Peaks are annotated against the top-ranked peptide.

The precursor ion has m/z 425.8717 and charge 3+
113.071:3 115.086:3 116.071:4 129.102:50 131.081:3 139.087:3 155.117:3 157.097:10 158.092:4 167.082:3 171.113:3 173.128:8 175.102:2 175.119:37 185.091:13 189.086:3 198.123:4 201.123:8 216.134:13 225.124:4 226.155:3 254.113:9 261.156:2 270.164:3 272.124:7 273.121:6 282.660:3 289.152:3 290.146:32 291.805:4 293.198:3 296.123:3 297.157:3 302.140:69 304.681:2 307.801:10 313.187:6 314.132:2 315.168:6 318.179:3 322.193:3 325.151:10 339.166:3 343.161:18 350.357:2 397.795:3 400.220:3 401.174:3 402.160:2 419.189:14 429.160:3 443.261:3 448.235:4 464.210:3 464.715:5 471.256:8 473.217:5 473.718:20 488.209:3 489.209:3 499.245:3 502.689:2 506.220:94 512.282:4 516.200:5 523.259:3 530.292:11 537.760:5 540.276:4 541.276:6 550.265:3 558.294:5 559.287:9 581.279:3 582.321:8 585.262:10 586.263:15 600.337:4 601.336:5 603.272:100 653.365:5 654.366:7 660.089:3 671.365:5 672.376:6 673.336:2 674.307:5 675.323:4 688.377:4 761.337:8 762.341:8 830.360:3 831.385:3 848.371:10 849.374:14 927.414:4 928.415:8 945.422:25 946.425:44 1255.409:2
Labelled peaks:
y2 +NK 261.156
y2^2+ 131.081
y5 +PNS 559.287
y6 +N 673.336
b5 603.272
b5^2+ 302.140
b8 +NPN 928.415
b8^2+ 464.715
y1-H2O 129.102
y5-H2O 541.276
b5-H2O 585.262
b5-NH3 586.263
int. DLKN 471.256
Candidates, best first:
1. MDDLKNPNSNK: 50%
Neutral mass: 1274.593 Da

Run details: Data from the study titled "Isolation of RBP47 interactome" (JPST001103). Sample source (organism): Arabidopsis thaliana. Peptides were generated by digestion with trypsin. The instrument used was LTQ Orbitrap.